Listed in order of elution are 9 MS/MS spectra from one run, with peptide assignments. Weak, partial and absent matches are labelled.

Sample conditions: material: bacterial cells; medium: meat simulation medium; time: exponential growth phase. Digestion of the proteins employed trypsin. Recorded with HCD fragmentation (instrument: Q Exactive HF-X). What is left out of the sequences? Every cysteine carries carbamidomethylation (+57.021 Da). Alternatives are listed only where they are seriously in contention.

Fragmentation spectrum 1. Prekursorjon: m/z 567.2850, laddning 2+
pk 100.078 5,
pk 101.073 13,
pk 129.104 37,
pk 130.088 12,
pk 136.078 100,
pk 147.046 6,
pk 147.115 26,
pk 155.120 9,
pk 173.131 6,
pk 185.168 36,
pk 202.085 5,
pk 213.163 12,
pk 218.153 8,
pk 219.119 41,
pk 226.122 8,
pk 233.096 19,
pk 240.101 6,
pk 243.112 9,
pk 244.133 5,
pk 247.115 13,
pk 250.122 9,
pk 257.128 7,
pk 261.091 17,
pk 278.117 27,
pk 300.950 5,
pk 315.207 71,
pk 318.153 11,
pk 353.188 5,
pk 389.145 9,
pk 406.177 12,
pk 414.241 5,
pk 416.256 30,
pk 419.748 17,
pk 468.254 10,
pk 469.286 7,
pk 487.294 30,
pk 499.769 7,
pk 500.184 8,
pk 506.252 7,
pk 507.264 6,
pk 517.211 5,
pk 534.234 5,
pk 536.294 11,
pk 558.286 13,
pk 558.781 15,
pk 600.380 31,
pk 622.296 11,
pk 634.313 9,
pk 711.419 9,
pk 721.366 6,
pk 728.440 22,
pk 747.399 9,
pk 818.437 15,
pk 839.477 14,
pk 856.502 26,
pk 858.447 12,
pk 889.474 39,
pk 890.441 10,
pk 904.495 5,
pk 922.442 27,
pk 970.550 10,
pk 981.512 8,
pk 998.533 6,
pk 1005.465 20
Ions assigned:
147.12 y1
468.25 y4
890.44 y8
1005.47 y9
244.13 b2
129.10 y1-H2O
130.09 y1-NH3
226.12 b2-H2O
558.29 p-H2O 2+
558.78 p-NH3 2+
136.08 immonium Y
Putative peptide: KN(+0.98)GTYTFSSK, probability 0.70 / something unlisted, probability 0.30
Observed mass: 1132.555 Da

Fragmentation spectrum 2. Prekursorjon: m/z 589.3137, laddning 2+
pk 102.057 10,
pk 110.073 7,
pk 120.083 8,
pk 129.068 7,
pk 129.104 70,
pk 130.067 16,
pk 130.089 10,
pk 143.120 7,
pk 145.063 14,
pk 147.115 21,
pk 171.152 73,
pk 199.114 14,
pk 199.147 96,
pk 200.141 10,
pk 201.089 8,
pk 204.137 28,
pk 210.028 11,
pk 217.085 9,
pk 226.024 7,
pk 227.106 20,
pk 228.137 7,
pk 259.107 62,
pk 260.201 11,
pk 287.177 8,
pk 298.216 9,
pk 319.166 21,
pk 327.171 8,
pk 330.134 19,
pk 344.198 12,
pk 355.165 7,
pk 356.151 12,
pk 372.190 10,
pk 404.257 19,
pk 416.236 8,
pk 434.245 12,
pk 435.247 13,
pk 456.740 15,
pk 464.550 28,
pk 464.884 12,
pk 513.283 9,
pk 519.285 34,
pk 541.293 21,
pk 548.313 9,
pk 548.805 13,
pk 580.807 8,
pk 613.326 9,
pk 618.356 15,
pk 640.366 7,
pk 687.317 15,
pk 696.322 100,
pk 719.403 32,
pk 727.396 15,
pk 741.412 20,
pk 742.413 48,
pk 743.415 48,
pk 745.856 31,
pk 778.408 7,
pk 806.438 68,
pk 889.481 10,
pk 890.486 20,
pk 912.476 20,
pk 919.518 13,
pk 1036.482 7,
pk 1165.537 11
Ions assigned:
147.12 y1
404.26 y4
519.29 y5
618.36 y6
719.40 y7
806.44 y8
919.52 y9
145.06 b2
259.11 b3
372.19 b4
129.10 y1-H2O
130.09 y1-NH3
355.17 b4-NH3
344.20 a4
580.81 p-NH3 2+
Putative peptide: SGNLSTVN(+0.98)GTVK, probability 0.99
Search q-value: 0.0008
Observed mass: 1176.613 Da
Order taken from the database: S1-G2, G9-V11

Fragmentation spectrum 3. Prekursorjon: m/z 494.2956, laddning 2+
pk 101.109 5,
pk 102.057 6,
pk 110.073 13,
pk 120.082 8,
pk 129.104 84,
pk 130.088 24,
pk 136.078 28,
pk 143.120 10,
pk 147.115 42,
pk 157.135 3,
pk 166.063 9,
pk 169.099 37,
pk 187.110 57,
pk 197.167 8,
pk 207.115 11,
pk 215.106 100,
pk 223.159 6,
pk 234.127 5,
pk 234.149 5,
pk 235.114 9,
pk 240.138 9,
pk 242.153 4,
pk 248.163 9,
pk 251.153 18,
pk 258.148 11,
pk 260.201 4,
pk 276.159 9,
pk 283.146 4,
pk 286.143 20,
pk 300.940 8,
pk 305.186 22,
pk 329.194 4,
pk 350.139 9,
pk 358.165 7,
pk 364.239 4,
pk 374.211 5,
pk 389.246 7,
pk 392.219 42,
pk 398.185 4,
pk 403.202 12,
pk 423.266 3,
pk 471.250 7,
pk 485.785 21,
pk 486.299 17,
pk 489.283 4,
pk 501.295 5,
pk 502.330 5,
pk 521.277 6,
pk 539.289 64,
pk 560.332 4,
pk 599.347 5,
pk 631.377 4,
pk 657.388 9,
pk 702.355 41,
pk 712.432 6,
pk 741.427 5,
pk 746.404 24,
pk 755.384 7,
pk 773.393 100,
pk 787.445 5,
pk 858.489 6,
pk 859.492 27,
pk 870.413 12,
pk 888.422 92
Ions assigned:
147.12 y1
260.20 y2
389.25 y3
502.33 y4
631.38 y5
746.40 y6
859.49 y7
599.35 b5
129.10 y1-H2O
130.09 y1-NH3
101.11 a1
485.79 p-NH3 2+
102.06 immonium E
Putative peptide: KIN(+0.98)ELELK, probability 0.55 / EVKELLEK, probability 0.30 / something unlisted, probability 0.15
Observed mass: 986.577 Da

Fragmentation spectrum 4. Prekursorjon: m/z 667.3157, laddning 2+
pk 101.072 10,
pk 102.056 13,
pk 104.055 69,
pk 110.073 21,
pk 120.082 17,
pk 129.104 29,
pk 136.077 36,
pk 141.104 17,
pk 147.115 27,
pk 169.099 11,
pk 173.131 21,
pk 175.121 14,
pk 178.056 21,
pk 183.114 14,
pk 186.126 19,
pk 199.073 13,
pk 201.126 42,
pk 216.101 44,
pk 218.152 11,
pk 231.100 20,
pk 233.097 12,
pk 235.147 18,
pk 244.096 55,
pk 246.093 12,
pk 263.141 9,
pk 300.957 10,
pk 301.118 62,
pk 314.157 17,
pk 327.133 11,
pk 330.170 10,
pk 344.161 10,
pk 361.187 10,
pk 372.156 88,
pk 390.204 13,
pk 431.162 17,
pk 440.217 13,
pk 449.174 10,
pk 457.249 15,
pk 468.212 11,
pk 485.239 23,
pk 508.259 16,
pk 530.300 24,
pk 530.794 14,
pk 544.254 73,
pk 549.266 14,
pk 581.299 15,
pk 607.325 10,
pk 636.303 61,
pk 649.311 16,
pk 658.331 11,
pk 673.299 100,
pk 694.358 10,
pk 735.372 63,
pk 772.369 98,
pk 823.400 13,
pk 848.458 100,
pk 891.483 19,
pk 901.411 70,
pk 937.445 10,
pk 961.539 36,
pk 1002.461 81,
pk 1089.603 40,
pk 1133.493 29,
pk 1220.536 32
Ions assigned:
175.12 y1
544.25 y5
673.30 y6
772.37 y7
901.41 y8
1002.46 y9
1133.49 y10
1220.54 y11
201.13 b2
183.11 b2-H2O
314.16 b3-H2O
173.13 a2
330.17 internal-TEV
449.17 internal-SMTE
102.06 immonium E
104.06 immonium M
Putative peptide: ISMTEVEGD(-18.01)NTR, probability 0.50 / ISMTEVEGDNT(-18.01)R, probability 0.40
Observed mass: 1332.617 Da

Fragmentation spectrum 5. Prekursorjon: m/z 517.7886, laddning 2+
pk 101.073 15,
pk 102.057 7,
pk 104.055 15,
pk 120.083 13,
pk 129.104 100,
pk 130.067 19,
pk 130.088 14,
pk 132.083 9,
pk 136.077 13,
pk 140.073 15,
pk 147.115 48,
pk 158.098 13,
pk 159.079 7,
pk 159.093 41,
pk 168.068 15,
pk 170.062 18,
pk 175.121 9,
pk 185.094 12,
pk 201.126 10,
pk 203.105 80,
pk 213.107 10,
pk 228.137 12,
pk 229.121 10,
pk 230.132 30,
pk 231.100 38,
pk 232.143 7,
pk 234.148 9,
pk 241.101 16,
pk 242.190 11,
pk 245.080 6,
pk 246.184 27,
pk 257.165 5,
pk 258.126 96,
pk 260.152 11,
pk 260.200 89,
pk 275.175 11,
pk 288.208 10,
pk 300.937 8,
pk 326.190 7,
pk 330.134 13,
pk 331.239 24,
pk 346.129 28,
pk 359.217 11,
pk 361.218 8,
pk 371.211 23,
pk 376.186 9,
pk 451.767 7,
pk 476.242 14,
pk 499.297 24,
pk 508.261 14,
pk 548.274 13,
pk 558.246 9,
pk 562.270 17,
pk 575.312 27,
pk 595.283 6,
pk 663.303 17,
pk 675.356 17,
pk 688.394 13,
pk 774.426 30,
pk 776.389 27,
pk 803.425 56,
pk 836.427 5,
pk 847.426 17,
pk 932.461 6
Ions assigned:
147.12 y1
376.19 y3
562.27 y4
675.36 y5
774.43 y6
451.77 y7 2+
359.22 b3
129.10 y1-H2O
130.09 y1-NH3
104.06 immonium M
159.09 immonium W
Putative peptide: MKVIWNDK isolated at M+1, probability 0.95
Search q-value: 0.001
Observed mass: 1033.563 Da (M+1 peak)
Order taken from the database: N6-D7

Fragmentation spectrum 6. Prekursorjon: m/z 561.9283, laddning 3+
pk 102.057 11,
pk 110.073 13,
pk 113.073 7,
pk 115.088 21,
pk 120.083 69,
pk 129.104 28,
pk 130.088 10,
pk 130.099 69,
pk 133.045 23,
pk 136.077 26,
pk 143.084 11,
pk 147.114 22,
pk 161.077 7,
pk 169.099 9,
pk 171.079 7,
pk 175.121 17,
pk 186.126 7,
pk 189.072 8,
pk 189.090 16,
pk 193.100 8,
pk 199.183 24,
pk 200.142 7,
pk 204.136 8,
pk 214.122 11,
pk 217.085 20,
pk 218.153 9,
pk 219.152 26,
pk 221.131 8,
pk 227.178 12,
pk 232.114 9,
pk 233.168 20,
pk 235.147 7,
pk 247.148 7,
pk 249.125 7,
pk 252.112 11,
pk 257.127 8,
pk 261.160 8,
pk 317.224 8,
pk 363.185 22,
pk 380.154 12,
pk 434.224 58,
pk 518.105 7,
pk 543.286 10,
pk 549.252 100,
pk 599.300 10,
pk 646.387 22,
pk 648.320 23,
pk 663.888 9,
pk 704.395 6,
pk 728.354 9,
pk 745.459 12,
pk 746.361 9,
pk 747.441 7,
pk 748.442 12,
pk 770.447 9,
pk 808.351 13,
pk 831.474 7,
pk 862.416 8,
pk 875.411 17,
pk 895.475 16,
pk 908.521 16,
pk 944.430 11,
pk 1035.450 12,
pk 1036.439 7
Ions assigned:
175.12 y1
363.19 y3
434.22 y4
549.25 y5
648.32 y6
808.35 y7
247.15 b2
599.30 b5
746.36 b6
875.41 b7
1035.45 b8
728.35 b6-H2O
219.15 a2
102.06 immonium E
110.07 immonium H
120.08 immonium F
133.05 immonium C(cam)
Putative peptide: FVNHTFECVDAGMR isolated at M+1, probability 0.99
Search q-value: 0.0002
Observed mass: 1682.763 Da (M+1 peak)
Order taken from the database: F1-V2, N3-T5, G12-M13

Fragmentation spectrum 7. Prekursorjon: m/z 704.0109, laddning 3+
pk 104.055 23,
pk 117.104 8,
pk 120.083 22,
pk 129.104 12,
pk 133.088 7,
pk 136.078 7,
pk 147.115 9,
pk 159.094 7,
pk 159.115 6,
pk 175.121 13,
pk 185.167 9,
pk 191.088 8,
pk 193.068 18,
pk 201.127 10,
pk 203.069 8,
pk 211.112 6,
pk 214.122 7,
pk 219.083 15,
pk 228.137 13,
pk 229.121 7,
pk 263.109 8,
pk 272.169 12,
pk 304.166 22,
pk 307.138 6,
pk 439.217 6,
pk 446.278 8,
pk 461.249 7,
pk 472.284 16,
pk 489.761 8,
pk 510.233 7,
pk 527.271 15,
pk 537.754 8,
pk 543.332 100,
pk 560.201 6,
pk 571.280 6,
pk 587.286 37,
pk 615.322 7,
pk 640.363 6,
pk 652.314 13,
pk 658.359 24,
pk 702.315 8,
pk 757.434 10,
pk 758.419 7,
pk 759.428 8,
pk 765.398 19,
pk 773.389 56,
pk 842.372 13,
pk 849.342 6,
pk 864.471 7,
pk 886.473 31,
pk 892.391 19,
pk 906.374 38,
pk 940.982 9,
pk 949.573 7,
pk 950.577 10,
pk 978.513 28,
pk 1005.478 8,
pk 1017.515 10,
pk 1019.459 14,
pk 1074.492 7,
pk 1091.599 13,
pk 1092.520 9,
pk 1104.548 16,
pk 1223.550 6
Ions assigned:
175.12 y1
446.28 y4
543.33 y5
272.17 y5 2+
658.36 y6
773.39 y7
886.47 y8
1017.52 y9
1104.55 y10
203.07 b2
560.20 b5
892.39 b8
1005.48 b9
1223.55 b11
1074.49 b10-H2O
537.75 b10-H2O 2+
191.09 internal-SM-CO
201.13 internal-IS
219.08 internal-SM
229.12 internal-LD
104.06 immonium M
120.08 immonium F
Putative peptide: SDDNQKGFISMLDDPASIR isolated at M+1, probability 0.99
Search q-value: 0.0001
Observed mass: 2109.011 Da (M+1 peak)
Order taken from the database: S1-D2, D3-Q5, K6-F8, A16-I18

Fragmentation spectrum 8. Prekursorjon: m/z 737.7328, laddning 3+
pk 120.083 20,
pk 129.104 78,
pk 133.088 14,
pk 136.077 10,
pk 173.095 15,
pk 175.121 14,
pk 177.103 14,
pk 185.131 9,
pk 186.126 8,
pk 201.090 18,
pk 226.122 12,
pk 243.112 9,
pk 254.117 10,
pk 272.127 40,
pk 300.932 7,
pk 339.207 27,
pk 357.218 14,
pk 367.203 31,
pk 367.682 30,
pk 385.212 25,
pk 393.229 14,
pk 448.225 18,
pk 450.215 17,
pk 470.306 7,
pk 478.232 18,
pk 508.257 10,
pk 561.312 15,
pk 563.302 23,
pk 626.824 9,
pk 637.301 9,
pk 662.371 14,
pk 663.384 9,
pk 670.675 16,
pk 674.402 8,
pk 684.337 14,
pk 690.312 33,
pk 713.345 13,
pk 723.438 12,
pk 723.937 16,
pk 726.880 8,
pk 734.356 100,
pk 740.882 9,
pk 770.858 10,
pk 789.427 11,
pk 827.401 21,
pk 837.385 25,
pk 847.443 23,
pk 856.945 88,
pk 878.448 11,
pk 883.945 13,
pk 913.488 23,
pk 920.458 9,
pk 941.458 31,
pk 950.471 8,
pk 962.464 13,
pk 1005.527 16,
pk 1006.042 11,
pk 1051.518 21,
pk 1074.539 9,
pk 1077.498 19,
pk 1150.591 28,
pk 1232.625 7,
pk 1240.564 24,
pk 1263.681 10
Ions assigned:
175.12 y1
478.23 y4
690.31 y6
837.39 y7
950.47 y8
1051.52 y9
1150.59 y10
1263.68 y11
856.95 y16 2+
913.49 y17 2+
201.09 b2
272.13 b3
385.21 b4
254.12 b3-H2O
367.20 b4-H2O
173.10 a2
357.22 a4
226.12 internal-PAG
339.21 internal-LPAG
450.22 internal-PAGSH
563.30 internal-PAGSHI
120.08 immonium F
Putative peptide: EAALLPAGSHIVTIFPDSSER isolated at M+1, probability 0.99
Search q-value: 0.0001
Observed mass: 2210.177 Da (M+1 peak)
Order taken from the database: E1-A2, P6-H10, P16-D17, S18-E20

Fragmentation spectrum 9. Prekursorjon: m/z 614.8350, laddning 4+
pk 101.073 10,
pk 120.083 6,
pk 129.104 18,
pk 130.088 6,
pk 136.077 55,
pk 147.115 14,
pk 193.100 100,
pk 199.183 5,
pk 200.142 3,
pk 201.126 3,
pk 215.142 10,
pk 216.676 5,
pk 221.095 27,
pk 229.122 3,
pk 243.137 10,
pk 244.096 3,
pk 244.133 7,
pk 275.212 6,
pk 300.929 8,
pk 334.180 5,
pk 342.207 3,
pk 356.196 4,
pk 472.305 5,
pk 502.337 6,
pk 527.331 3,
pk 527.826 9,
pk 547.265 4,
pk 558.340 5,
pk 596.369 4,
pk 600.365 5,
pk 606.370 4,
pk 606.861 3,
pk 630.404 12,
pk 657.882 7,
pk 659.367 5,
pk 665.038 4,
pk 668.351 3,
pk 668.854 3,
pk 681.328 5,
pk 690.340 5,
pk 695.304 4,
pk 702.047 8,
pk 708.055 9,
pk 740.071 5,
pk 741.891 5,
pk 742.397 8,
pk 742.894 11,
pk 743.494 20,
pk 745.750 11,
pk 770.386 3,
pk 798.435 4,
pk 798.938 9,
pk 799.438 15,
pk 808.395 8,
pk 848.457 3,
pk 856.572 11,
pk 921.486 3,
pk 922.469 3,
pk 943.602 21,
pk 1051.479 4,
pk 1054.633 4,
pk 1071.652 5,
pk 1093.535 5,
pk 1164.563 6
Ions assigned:
147.12 y1
275.21 y2
502.34 y4
630.40 y5
743.49 y6
856.57 y7
943.60 y8
472.31 y8 2+
1071.65 y9
600.37 y11 2+
657.88 y12 2+
665.04 y18 3+
708.06 y19 3+
745.75 y20 3+
221.10 b2
334.18 b3
129.10 y1-H2O
130.09 y1-NH3
1054.63 y9-NH3
527.33 y9-H2O 2+
527.83 y9-NH3 2+
193.10 a2
201.13 internal-SL
215.14 internal-LE-CO
229.12 internal-ID
243.14 internal-LE
244.10 internal-DGA
342.21 internal-LID
356.20 internal-IQN
101.07 immonium Q
136.08 immonium Y
Putative peptide: GYLEEGHELIDGAQSLIQNLKK isolated at M+1, probability 0.99
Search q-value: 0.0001
Observed mass: 2455.311 Da (M+1 peak)
Order taken from the database: G1-Y2, E5-I10, G12-A13, N19-L20